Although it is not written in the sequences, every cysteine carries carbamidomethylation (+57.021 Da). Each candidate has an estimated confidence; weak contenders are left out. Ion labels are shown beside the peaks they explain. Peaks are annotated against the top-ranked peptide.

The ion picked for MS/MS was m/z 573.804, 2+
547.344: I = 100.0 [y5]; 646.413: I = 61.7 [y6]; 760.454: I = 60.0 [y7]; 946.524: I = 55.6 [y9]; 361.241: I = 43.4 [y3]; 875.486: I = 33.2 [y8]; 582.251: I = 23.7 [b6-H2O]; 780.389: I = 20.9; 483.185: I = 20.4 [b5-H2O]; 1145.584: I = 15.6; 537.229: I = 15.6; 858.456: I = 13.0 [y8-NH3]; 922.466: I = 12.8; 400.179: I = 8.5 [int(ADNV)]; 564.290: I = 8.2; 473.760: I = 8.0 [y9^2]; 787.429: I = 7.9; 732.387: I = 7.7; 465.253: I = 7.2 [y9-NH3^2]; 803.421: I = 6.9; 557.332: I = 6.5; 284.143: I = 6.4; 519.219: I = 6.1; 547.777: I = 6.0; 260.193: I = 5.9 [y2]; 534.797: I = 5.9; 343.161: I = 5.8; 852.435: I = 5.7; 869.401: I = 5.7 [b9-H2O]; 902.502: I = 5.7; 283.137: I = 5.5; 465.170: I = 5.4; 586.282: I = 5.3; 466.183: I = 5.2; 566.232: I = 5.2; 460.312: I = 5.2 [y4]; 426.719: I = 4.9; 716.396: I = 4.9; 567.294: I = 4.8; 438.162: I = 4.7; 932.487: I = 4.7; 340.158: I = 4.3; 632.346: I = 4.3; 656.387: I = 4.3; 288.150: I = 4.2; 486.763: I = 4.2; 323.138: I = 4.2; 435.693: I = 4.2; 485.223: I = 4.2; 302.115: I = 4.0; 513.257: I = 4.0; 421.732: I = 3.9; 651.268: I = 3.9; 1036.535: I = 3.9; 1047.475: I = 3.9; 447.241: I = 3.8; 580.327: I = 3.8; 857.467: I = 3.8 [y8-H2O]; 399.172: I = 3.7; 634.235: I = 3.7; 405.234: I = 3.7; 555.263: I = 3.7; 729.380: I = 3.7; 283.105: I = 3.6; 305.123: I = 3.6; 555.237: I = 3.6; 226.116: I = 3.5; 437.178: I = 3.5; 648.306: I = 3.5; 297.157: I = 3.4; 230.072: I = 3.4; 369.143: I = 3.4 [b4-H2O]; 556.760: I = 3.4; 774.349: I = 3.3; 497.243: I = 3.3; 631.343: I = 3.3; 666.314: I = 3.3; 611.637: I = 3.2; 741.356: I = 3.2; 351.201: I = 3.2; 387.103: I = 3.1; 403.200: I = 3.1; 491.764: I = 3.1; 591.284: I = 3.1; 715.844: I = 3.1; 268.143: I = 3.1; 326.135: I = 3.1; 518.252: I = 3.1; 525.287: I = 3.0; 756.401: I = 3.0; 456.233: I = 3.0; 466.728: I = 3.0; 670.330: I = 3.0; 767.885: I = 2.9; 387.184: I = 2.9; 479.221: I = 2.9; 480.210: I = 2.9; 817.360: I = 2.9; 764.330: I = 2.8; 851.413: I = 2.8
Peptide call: EAADNVSVTLK (0.99)
PTMs: none | Theoretical neutral mass: 1145.5928 Da | Organism: Flavobacterium johnsoniae | Measured neutral mass: 1145.593 Da | Specificity: one end was not made by the enzyme | Residues whose order the peaks leave open: E1-A2, L10-K11

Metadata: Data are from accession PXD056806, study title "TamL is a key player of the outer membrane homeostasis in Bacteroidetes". organism=Flavobacterium johnsoniae. Sample details: medium: CYE medium. The proteins had been digested by trypsin. Measurements were performed with timsTOF Pro as the instrument.